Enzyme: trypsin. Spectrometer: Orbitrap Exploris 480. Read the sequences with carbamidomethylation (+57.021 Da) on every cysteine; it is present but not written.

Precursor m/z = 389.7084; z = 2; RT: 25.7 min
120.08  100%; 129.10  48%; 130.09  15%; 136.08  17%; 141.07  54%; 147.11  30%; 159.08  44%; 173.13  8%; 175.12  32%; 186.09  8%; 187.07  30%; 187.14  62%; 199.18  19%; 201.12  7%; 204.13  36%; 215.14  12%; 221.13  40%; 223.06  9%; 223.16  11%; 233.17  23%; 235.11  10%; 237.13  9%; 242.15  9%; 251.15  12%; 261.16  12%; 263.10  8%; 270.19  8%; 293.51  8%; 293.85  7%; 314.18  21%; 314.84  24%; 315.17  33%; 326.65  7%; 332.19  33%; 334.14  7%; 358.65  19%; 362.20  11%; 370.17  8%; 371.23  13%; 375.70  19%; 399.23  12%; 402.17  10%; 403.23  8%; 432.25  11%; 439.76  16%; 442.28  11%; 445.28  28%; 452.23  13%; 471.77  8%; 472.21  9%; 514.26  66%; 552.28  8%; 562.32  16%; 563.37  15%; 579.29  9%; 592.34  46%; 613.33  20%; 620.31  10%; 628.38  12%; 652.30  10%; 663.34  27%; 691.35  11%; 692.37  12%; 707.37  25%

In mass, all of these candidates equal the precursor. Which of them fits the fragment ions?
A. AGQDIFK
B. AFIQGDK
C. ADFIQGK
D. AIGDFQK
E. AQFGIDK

Option C. The b and y ion matches total 2 for A, 3 for B, 8 for C, 3 for D and 3 for E.

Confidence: 99%
Peak assignments: imm(F) = 120.08, y1-H2O = 129.10, y1-NH3 = 130.09, y1 = 147.11, a2 = 159.08, b2 = 187.07, y2 = 204.13, y3-H2O = 314.18, y3-NH3 = 315.17, y3 = 332.19, b3 = 334.14, y4 = 445.28, y5 = 592.34, y6 = 707.37